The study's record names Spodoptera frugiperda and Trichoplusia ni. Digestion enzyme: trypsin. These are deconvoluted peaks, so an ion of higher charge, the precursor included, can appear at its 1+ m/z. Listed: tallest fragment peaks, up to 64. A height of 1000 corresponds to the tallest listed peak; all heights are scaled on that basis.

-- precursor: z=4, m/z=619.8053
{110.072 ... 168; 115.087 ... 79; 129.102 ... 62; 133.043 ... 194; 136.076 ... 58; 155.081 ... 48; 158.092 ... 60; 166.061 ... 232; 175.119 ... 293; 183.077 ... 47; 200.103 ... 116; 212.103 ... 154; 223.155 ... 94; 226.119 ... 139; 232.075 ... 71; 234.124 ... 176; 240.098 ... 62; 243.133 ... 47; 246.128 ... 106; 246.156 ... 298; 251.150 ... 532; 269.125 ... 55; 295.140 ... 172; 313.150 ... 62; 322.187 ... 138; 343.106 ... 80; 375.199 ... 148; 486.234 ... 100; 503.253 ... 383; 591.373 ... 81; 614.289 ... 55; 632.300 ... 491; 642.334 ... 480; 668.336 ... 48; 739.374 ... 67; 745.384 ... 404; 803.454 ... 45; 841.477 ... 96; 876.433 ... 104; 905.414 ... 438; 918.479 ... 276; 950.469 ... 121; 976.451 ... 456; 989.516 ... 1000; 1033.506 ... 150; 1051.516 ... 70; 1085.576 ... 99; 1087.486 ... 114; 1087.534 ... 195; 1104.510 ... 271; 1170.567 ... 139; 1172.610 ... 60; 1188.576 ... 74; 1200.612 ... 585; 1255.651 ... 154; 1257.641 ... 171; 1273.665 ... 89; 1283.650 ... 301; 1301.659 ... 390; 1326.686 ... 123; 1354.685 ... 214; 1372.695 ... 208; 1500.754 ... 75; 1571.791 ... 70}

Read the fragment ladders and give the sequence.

The precursor sits at m/z 619.8053 with charge 4+, so the neutral mass is 2475.192 Da.

From a start of water plus a proton (19.018), the y ions read from the C-terminal end:
y1 175.119: +156.101 = R
y2 246.156: +71.037 = A
y3 375.199: +129.043 = E
y4 503.253: +128.054 = Q
y5 632.300: +129.047 = E
y6 745.384: +113.084 = L/I
y7 905.414: +160.030 = C(+57.02)
y8 976.451: +71.037 = A
y9 1104.510: +128.059 = Q
Delta (MH+ - last y): 1371.69 = a gap, not read here

From the N-terminus, the b series, with one proton (1.007) as its origin:
b2 251.150: +250.143 = a mass that would fit H + L/I
b3 322.187: +71.037 = A
b5 591.373: +269.186 = a mass that would fit L/I + R
b7 803.454: +212.081 = a mass that would fit D + P
b8 918.479: +115.025 = D
b9 989.516: +71.037 = A
b11 1200.612: +211.096 = a mass that would fit N + P
b12 1301.659: +101.047 = T
b13 1372.695: +71.036 = A
b14 1500.754: +128.059 = Q
b15 1571.791: +71.037 = A

What the steps support is [250.143]A[269.186][212.081]DA[211.096]TAQAC[Carbamidomethyl]LEQEAR; they leave the rest open. Mass does not tell L from I, so L stands for either.

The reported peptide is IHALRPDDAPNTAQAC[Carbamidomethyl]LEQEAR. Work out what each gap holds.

- IH: calculated 250.143, observed 250.143
- LR: calculated 269.185, observed 269.186
- PD: calculated 212.080, observed 212.081
- PN: calculated 211.096, observed 211.096
The whole peptide comes to 2475.192 Da, against 2475.192 measured.

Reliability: near certain
Annotation: imm H at 110.072; imm C(cam) at 133.043; y1-17 at 158.092; y1 at 175.119; AQ internal at 200.103; PN internal at 212.103; a2 at 223.155; AC[Carbamidomethyl] internal at 232.075; LE internal at 243.133; y2 at 246.156; b2 at 251.150; PNT-18 internal at 295.140; PNT internal at 313.150; b3 at 322.187; y3 at 375.199; y4-17 at 486.234; y4 at 503.253; b5 at 591.373; y5-18 at 614.289; y5 at 632.300; b12-18^2 at 642.334; y6 at 745.384; b7 at 803.454; y7 at 905.414; b8 at 918.479; y8 at 976.451; b9 at 989.516; b19^2 at 1051.516; y9-17 at 1087.486; y9 at 1104.510; a11 at 1172.610; b11 at 1200.612; a12 at 1273.665; b12-18 at 1283.650; b12 at 1301.659; b13-18 at 1354.685; b13 at 1372.695; b14 at 1500.754; b15 at 1571.791